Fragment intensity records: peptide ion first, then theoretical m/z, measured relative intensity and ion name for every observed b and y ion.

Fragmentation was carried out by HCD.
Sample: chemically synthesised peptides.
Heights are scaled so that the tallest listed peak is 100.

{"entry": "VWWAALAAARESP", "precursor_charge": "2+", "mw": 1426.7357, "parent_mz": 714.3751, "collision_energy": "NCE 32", "peakList": [[286.155,100,"b2"],[701.358,93,"y7"],[885.479,82,"y9"],[1142.595,79,"y11"],[956.516,75,"y10"],[814.442,67,"y8"],[630.321,53,"y6"],[472.234,28,"b3"],[116.071,27,"y1"],[559.283,26,"y5"],[543.271,15,"b4"],[614.309,14,"b5"],[1312.680,13,"b12"],[488.246,12,"y4"],[203.103,9,"y2"],[727.393,7,"b6"],[1225.648,6,"b11"],[940.504,5,"b9"],[1096.605,4,"b10"],[798.430,3,"b7"],[869.467,1,"b8"],[1328.675,1,"y12"],[443.243,1,"y9²⁺"],[571.801,1,"y11²⁺"]]}

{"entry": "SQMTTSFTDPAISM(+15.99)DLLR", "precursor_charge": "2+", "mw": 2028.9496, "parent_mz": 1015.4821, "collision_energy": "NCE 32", "peakList": [[216.098,100,"b2"],[1031.555,67,"y9"],[401.287,28,"y3"],[750.381,23,"y6"],[1247.630,21,"y11"],[175.119,21,"y1"],[347.138,16,"b3"],[1146.582,15,"y10"],[1481.730,13,"y13"],[1394.698,11,"y12"],[516.314,10,"y4"],[448.186,9,"b4"],[288.203,8,"y2"],[1582.778,6,"y14"],[863.466,5,"y7"],[636.266,5,"b6"],[1683.826,4,"y15"],[663.349,3,"y5"],[934.503,3,"y8"],[549.234,2,"b5"],[1814.866,2,"y16"],[783.334,2,"b7"]]}

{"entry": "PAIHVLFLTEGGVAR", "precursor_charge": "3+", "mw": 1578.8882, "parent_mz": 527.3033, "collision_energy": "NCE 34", "peakList": [[459.267,100,"y5"],[689.358,72,"y7"],[588.310,63,"y6"],[518.309,44,"b5"],[631.393,42,"b6"],[778.461,38,"b7"],[419.240,33,"b4"],[316.200,25,"b6²⁺"],[802.442,16,"y8"],[175.119,15,"y1"],[402.246,14,"y4"],[389.734,14,"b7²⁺"],[246.156,13,"y2"],[259.658,12,"b5²⁺"],[949.510,10,"y9"],[169.097,9,"b2"],[891.545,9,"b8"],[282.181,3,"b3"],[345.224,3,"y3"],[1062.594,2,"y10"],[210.124,2,"b4²⁺"],[496.800,2,"b9²⁺"],[345.182,2,"y7²⁺"],[446.276,1,"b8²⁺"],[1161.663,1,"y11"],[992.593,1,"b9"],[230.137,1,"y5²⁺"],[201.627,1,"y4²⁺"],[703.396,1,"b14²⁺"]]}

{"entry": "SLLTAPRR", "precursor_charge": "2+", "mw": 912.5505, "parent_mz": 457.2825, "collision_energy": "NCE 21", "peakList": [[357.224,100,"y6²⁺"],[201.123,86,"b2"],[175.119,79,"y1"],[428.273,76,"y3"],[600.358,58,"y5"],[314.207,34,"b3"],[739.446,31,"b7"],[499.310,28,"y4"],[300.682,27,"y5²⁺"],[713.442,26,"y6"],[415.255,18,"b4"],[413.767,14,"y7²⁺"],[250.159,12,"y4²⁺"],[486.292,9,"b5"],[331.220,7,"y2"]]}

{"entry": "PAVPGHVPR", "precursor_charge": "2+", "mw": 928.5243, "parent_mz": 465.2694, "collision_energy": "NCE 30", "peakList": [[662.373,100,"y6"],[169.097,69,"b2"],[331.690,25,"y6²⁺"],[268.166,19,"b3"],[761.442,9,"y7"],[272.172,8,"y2"],[381.224,7,"y7²⁺"],[832.479,7,"y8"],[565.320,5,"y5"],[175.119,5,"y1"],[254.653,3,"y4²⁺"],[371.240,2,"y3"],[508.299,2,"y4"],[283.164,2,"y5²⁺"],[559.299,1,"b6"],[416.743,1,"y8²⁺"]]}